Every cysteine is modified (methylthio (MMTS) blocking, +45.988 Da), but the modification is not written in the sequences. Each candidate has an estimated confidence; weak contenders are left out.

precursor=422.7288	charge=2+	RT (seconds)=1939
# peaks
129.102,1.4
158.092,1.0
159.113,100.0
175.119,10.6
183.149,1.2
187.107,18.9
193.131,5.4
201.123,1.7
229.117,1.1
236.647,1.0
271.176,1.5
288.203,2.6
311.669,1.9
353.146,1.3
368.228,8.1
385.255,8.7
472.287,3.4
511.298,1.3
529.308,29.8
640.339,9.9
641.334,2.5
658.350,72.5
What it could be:
1. SVEGSPLR (99%)
Modifications: none; Calculated mass: 843.4450 Da; Intensity explained: 95%; Backbone bonds with an ion: 6 of 7; Source protein: UDENN domain-containing protein (AXG93_763s1430, A0A176WPT7); Location: 135-142; Protein's organism: Marchantia polymorpha; Neutral mass: 843.443 Da
Peak labels: 158.092 -> y1-NH3; 159.113 -> a2; 175.119 -> y1; 187.107 -> b2; 201.123 -> internal-VE-CO; 229.117 -> internal-VE; 236.647 -> y4++; 271.176 -> y2-NH3; 288.203 -> y2; 368.228 -> y3-NH3; 385.255 -> y3; 472.287 -> y4; 511.298 -> y5-H2O; 529.308 -> y5; 640.339 -> y6-H2O; 658.350 -> y6

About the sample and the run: Sample from Marchantia polymorpha. The digest was prepared with trypsin. Instrument and fragmentation method: Orbitrap Exploris 480, HCD.